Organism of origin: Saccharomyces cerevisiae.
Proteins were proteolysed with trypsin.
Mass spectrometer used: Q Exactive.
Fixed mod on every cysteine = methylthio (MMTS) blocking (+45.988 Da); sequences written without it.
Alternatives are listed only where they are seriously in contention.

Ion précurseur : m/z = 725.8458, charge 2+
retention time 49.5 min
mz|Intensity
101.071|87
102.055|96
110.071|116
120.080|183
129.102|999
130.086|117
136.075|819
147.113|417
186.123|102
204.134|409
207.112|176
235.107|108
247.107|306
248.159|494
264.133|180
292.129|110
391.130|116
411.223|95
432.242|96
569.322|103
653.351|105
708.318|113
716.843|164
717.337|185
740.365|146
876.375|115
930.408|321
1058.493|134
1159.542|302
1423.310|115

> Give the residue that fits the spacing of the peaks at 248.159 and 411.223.
The match is tyrosine (Y): gap 163.064, residue mass 163.063.

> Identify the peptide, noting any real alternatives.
{"QYTKDEQFYTK": 0.99}

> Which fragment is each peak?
[(101.071, "a1"), (102.055, "E immonium"), (120.080, "F immonium"), (129.102, "y1-H2O"), (130.086, "y1-NH3"), (136.075, "Y immonium"), (147.113, "y1"), (248.159, "y2"), (264.133, "a2"), (292.129, "b2"), (411.223, "y3"), (716.843, "precursor-H2O^2+"), (717.337, "precursor-NH3^2+"), (876.375, "b7-NH3"), (930.408, "y7"), (1159.542, "y9")]

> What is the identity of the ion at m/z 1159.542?
The peak at m/z 1159.542 is the ion y9, which here means the last 9 residues (TKDEQFYTK), charge 1+.

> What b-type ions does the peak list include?
b2.